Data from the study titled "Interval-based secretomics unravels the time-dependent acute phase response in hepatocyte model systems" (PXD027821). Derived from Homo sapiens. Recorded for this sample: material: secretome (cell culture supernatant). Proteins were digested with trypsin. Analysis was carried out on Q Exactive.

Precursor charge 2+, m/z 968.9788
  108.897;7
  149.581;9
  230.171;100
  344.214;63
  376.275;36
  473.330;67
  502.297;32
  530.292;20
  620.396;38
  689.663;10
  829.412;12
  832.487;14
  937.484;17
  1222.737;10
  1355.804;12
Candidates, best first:
1. [+229.1629]-NWPSDEM[+15.9949]PDFPK[+229.1629] [0.99]
Modified residues: a TMT 6/10/11-plex tag on the N-terminus, oxidation on M7 and a TMT 6/10/11-plex tag on K12
Elemental formula: C82[13C]8H131N17[15N]2O26S
Calculated mass: 1935.9442 Da
Precursor mass error: -0.6 ppm
Intensity explained: 85%
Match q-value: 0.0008
Protein match: Rho GTPase-activating protein 1 (ARHGAP1, Q07960)
Taxon: Homo sapiens
Observed mass: 1935.943 Da
Residues whose order the peaks leave open: P3-D5, E6-M7, P8-D9
Marked peaks: whole tag 230.17; b1 344.21; y1 376.28; y2 473.33; a2 502.30; b2 530.29; y3 620.40; b5 829.41; y5 832.49